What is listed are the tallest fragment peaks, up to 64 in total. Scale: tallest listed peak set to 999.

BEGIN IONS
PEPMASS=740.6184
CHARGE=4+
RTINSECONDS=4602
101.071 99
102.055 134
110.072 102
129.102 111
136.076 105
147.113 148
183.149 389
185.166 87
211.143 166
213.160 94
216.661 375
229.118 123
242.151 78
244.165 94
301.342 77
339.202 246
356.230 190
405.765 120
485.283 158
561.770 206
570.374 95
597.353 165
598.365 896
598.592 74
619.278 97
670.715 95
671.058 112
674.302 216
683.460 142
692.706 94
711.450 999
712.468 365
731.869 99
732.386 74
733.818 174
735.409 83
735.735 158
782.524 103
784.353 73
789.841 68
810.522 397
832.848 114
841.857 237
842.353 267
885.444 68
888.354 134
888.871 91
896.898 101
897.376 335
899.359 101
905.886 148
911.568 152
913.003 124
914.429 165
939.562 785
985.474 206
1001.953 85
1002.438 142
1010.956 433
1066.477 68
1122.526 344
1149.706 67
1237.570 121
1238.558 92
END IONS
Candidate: RTVAGIIVEPIQSEGGDN(+0.98)HASDDFFRK
Probability correct: 0.99
Modified residues: deamidation on N18; Protein match: 4-aminobutyrate aminotransferase, mitochondrial (Abat, P61922); Residues: 285-311; Taxon: Mus musculus; Observed mass: 2958.444 Da; Order taken from the database: R1-G5, P10-I11, S13-E14, G15-D17, S21-D23, F24-R26
Assigned peaks: 147.113 y1, 597.353 y4, 914.429 y7, 985.474 y8, 1122.526 y9, 561.770 y9^2, 1237.570 y10, 619.278 y10^2, 733.818 y13^2, 841.857 y15^2, 905.886 y16^2, 1010.956 y18^2, 674.302 y18^3, 485.283 b5, 598.365 b6, 711.450 b7, 356.230 b7^2, 810.522 b8, 405.765 b8^2, 939.562 b9, 1149.706 b11, 129.102 y1-H2O, 832.848 y15-H2O^2, 897.376 y16-NH3^2, 1001.953 y18-H2O^2, 1002.438 y18-NH3^2, 1066.477 y19-H2O^2, 570.374 a6, 683.460 a7, 782.524 a8, 911.568 a9, 183.149 int(PI-CO), 185.166 int(IV-CO), 211.143 int(PI), 213.160 int(IV), 229.118 int(VE), 242.151 int(IQ), 339.202 int(PIQ), 101.071 immonium Q, 102.055 immonium E, 110.072 immonium H, 842.353 y15^2+i

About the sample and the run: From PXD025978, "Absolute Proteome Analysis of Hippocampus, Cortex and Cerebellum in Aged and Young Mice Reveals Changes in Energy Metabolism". Material from Mus musculus was analysed. Sample details: strain: C57BL/10J; extract: SDS lysate, MED FASP LysC and trypsin digest. Enzyme used for proteolysis: trypsin. These are HCD spectra acquired on Q Exactive HF.